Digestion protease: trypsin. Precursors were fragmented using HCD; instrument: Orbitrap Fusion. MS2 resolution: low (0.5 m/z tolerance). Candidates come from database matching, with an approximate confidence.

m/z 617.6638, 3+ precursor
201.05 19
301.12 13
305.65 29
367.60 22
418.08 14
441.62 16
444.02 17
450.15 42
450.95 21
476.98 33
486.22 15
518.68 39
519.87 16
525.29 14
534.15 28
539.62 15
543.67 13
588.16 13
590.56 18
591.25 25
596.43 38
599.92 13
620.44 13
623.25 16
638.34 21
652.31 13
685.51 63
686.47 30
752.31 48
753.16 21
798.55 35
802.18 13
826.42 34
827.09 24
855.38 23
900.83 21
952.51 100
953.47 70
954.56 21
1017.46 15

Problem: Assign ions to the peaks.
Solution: y3 +GPK 301.12; y7 685.51; y8 +L 798.55; y9 +G 855.38; y10 +P 952.51; y10++ 476.98; b6 525.29; b7 +L 638.34; b8 +N 752.31; b9++ +M(ox) 450.15; b7-H2O 620.44; y7 isotope 686.47; b8 isotope 753.16; y10 isotope 953.47

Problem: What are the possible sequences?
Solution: SAAHGTLNM(ox)PGLSLAIGPK [firm, 99%]

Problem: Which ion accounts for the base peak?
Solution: Peak at m/z 952.51, assigned y10: the last 10 residues (PGLSLAIGPK), charge 1+.